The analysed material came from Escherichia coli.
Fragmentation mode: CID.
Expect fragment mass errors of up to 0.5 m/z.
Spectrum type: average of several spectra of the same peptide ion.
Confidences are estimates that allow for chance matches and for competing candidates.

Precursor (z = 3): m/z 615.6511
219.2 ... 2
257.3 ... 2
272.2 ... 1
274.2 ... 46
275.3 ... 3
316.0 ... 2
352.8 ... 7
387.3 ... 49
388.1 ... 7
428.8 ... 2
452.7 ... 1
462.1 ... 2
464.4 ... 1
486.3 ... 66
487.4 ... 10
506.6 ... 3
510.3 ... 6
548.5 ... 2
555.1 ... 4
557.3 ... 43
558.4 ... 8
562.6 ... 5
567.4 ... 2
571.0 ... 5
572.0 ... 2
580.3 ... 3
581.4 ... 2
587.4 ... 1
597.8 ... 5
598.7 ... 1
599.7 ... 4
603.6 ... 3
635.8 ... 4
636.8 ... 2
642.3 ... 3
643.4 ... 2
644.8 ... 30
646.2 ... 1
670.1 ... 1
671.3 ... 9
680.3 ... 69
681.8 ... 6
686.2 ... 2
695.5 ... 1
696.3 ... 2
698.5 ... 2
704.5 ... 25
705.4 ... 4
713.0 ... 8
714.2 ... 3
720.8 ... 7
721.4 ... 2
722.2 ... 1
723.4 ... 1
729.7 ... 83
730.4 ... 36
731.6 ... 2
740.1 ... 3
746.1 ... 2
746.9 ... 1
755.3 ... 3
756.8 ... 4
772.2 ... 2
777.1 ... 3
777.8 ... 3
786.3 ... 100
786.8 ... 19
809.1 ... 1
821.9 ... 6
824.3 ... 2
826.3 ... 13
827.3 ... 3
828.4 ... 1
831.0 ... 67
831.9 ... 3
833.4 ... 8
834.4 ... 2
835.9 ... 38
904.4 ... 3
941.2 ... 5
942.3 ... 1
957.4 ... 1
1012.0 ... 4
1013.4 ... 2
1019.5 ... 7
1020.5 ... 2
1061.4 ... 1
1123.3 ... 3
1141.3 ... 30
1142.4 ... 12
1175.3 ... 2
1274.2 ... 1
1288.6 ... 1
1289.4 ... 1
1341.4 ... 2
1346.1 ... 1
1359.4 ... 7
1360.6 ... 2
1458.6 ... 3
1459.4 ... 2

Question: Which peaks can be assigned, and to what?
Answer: y2 = 274.2, y6 2+ = 352.8, y3 = 387.3, y3 isotope = 388.1, y4 = 486.3, y4 isotope = 487.4, y9 2+ = 510.3, y5 = 557.3, y5 isotope = 558.4, b12-H2O 2+ = 635.8, b12 2+ = 644.8, b13-H2O 2+ = 671.3, b13 2+ = 680.3, y6 = 704.5, y6 isotope = 705.4, b14 2+ or y13 2+ = 729.7, b15 2+ = 786.3, b8 = 826.3, b8 isotope = 827.3, y15 2+ = 831.0, y7 = 833.4, y7 isotope = 834.4, b16 2+ = 835.9, y8 = 904.4, b9 = 941.2, b9 isotope = 942.3, y9 = 1019.5, y9 isotope = 1020.5, b11 = 1141.3, b11 isotope = 1142.4, b13 = 1359.4, b13 isotope = 1360.6

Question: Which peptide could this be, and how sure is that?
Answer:
1) AISDPDNIDAEFAVLVR (99%)

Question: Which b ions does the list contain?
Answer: b8, b9, b11, b12, b13, b15 and b16.

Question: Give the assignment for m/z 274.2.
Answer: m/z 274.2 is y2: the last 2 residues (VR), charge 1+.

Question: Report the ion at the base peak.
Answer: For m/z 786.3, the assignment is b15 2+: the first 15 residues (AISDPDNIDAEFAVL), charge 2+.

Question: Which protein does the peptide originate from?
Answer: Peptidyl-lysine N-acetyltransferase PatZ (patZ, P76594), residues 799 to 815.